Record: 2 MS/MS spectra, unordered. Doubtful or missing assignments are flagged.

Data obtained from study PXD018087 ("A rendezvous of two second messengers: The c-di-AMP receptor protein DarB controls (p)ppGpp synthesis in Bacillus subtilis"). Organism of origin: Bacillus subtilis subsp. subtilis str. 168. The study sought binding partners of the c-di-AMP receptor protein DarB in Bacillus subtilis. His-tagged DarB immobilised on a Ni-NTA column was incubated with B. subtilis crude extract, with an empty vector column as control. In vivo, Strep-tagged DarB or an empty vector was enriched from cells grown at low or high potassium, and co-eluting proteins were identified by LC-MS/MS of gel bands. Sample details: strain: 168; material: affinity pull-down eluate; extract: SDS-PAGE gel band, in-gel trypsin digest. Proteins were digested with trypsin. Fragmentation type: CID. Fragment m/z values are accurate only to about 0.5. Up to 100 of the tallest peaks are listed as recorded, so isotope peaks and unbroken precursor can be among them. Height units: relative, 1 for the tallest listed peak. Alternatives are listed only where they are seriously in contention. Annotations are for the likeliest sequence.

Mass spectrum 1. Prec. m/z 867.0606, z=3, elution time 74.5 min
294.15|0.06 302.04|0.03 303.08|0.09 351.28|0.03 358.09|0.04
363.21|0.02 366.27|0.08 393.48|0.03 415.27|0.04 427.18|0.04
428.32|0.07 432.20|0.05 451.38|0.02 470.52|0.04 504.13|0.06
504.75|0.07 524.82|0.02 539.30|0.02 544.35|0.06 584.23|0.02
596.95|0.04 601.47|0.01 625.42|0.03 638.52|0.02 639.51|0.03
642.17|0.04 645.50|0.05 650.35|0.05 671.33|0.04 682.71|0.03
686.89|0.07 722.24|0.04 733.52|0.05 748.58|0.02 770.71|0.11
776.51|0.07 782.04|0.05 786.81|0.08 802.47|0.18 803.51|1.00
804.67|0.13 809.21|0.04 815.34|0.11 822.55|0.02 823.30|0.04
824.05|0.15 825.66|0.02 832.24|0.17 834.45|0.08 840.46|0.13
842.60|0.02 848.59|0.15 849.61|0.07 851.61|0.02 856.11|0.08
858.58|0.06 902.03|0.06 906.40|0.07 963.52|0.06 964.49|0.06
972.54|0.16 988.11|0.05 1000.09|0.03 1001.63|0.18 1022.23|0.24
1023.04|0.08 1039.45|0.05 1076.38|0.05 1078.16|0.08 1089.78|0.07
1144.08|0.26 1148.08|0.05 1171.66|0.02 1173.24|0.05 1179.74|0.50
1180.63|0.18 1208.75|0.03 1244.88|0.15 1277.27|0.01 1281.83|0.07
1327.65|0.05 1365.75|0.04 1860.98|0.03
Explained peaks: none made
Potential peptides: no peptide assigned

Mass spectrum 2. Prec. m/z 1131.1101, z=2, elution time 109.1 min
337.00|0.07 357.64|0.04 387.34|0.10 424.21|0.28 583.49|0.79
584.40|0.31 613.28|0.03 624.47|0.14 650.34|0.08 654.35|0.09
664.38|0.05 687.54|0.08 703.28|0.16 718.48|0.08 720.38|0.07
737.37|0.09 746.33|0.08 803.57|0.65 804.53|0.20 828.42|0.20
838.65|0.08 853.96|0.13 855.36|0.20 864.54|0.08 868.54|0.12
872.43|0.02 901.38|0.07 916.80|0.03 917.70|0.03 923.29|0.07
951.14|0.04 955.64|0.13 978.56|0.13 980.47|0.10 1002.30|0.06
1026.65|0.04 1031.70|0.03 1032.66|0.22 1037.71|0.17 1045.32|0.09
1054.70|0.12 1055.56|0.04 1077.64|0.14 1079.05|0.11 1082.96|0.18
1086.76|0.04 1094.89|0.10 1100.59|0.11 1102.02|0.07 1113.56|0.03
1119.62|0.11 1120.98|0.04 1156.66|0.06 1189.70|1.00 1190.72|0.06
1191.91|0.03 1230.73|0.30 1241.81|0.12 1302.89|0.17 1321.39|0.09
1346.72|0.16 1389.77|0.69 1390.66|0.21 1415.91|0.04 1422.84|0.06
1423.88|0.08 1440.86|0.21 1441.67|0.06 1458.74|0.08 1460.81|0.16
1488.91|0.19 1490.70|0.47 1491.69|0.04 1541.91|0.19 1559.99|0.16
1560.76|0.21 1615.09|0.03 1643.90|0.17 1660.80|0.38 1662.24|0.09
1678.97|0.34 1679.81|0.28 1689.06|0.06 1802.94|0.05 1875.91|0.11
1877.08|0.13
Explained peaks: 387.34 y3+ | 583.49 y5+ | 584.40 y5+ isotope | 803.57 y7+ | 804.53 y7+ isotope | 855.36 b9-NH3+ | 872.43 b9+ | 916.80 y8+ | 951.14 y18++ | 1031.70 y9+ | 1045.32 y20++ | 1054.70 b11-H2O+ | 1189.70 y11+ | 1190.72 y11+ isotope | 1230.73 b13+ | 1302.89 y12+ | 1389.77 y13+ | 1390.66 y13+ isotope | 1440.86 b15-H2O+ | 1441.67 b15-H2O+ isotope | 1458.74 b15+ | 1488.91 y14+ | 1541.91 y15-H2O+ | 1559.99 y15+ | 1678.97 b17+ | 1679.81 b17+ isotope
Potential peptides:
  TATSVNQAVSIASDIGYPVLVR - secure